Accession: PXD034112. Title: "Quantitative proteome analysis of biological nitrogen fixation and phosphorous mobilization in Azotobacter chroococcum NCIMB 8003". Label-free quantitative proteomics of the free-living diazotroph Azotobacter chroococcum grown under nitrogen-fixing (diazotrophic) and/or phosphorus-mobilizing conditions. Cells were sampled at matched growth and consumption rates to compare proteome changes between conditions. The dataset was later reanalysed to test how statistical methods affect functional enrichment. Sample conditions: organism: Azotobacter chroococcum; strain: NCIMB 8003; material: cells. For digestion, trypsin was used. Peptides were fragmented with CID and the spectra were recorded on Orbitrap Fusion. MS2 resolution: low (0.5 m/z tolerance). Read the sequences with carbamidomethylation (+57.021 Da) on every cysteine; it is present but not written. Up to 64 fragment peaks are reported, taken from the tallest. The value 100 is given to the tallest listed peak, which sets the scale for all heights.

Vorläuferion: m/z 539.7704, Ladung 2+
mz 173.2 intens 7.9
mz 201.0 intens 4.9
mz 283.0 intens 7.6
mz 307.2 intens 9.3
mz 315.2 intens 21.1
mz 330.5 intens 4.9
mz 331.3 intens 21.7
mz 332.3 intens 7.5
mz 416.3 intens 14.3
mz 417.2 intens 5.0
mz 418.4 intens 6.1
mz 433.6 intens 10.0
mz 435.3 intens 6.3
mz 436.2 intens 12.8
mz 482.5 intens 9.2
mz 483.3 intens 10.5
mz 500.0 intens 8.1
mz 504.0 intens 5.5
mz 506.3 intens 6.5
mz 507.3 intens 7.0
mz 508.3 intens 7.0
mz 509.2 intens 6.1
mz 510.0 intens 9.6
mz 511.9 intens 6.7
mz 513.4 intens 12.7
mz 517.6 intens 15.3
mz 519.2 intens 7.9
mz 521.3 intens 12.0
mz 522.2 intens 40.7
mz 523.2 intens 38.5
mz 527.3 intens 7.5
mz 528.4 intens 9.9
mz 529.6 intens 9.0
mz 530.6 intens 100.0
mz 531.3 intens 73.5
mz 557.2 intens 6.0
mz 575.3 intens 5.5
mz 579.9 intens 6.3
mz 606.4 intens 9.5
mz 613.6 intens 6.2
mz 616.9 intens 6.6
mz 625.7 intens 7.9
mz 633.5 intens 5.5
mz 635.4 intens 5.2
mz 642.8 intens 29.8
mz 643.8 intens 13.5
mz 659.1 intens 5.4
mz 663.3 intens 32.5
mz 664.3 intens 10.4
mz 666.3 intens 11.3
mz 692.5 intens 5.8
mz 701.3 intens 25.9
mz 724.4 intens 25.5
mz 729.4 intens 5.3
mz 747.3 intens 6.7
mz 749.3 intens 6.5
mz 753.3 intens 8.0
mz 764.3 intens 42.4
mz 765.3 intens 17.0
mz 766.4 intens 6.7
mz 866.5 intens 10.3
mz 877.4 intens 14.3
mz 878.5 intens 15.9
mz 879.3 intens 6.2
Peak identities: 307.2 y2 | 436.2 y3 | 606.4 y5 | 663.3 y6 | 764.3 y7 | 877.4 y8 | 315.2 b3 | 416.3 b4 | 747.3 y7-NH3 | 527.3 b6-NH3 | 530.6 prec-H2O(2+) | 417.2 b4 iso1 | 664.3 y6 iso1 | 765.3 y7 iso1
Putative peptide: NSLTGAVECK (0.99)
Elemental formula: C43H75N13O17S | Calculated monoisotopic mass: 1077.5125 Da | Precursor mass error: +12.8 ppm | Cleavages seen: 6 of 9 | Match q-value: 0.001